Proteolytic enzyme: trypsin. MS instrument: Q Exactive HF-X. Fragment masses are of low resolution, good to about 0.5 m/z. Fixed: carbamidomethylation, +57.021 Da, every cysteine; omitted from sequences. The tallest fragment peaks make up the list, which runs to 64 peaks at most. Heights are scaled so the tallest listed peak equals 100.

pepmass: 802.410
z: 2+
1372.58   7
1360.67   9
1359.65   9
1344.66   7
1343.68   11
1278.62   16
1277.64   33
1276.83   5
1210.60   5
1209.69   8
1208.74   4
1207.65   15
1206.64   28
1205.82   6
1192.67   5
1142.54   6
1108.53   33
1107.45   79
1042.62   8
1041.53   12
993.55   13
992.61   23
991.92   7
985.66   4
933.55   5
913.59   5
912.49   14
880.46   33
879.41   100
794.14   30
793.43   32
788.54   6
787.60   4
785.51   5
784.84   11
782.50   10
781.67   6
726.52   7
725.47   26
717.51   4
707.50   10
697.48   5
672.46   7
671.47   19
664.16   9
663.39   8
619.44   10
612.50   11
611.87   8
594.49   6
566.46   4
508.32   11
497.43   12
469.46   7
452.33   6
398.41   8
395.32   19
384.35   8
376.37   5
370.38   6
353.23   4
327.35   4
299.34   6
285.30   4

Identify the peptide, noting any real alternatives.
IGGVAVDLPYGWNDK
Estimated confidence: 99%

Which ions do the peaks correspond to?
376.37 (y3); 619.44 (y5); 782.50 (y6); 879.41 (y7); 992.61 (y8); 1107.45 (y9); 1206.64 (y10); 1277.64 (y11); 717.51 (y13++); 327.35 (b4); 398.41 (b5); 497.43 (b6); 612.50 (b7); 725.47 (b8); 985.66 (b10); 1359.65 (y12-NH3); 594.49 (b7-H2O); 707.50 (b8-H2O); 299.34 (a4); 370.38 (a5); 469.46 (a6); 697.48 (a8); 793.43 (p-H2O++); 726.52 (b8 13C); 880.46 (y7 13C); 993.55 (y8 13C); 1108.53 (y9 13C); 1207.65 (y10 13C); 1278.62 (y11 13C); 1360.67 (y12-NH3 13C)

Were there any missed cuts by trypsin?
It has none.